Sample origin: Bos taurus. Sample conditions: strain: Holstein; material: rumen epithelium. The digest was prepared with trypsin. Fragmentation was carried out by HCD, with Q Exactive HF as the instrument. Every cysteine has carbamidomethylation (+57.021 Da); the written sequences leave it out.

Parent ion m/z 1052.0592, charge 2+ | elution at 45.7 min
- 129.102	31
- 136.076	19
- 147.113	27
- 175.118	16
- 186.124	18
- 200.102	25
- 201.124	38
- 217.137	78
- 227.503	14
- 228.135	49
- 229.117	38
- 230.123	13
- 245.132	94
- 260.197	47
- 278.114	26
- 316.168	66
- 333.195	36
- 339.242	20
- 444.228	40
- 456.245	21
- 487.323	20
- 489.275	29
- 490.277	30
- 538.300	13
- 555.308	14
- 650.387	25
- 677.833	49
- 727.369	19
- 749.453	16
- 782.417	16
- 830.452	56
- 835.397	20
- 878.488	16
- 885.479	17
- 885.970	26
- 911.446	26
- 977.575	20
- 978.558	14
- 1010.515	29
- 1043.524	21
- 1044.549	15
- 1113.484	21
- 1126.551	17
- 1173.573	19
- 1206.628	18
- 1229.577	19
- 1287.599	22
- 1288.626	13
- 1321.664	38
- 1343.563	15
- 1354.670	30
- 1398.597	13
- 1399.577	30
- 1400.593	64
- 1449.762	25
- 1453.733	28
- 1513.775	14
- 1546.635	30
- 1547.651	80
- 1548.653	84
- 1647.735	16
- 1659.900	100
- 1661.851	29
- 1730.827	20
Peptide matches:
  MLAQPLKDNDVEVYNIIK	99%
Calculated monoisotopic mass: 2102.1082 Da | Share of listed intensity explained: 58% | Source protein: Serine hydroxymethyltransferase, cytosolic (SHMT1, Q5E9P9) | Measured neutral mass: 2102.104 Da | Order not shown by the fragments: M1-L2, P5-L6, N9-D10
Fragment assignments:
y1-18	129.102
imm(Y)	136.076
y1	147.113
AQ internal	200.102
VE-28 internal	201.124
a2	217.137
NI internal	228.135
VE internal	229.117
b2	245.132
y2	260.197
YN internal	278.114
b3	316.168
PLK internal	339.242
b4	444.228
y4	487.323
y5	650.387
b12^2+	677.833
b13^2+	727.369
y6	749.453
y14^2+	830.452
y7	878.488
y15-18^2+	885.479
y15-17^2+	885.970
y8	977.575
b10	1126.551
y10	1206.628
y11	1321.664
b12	1354.670
y12	1449.762
b13	1453.733
y14	1659.900
b15	1730.827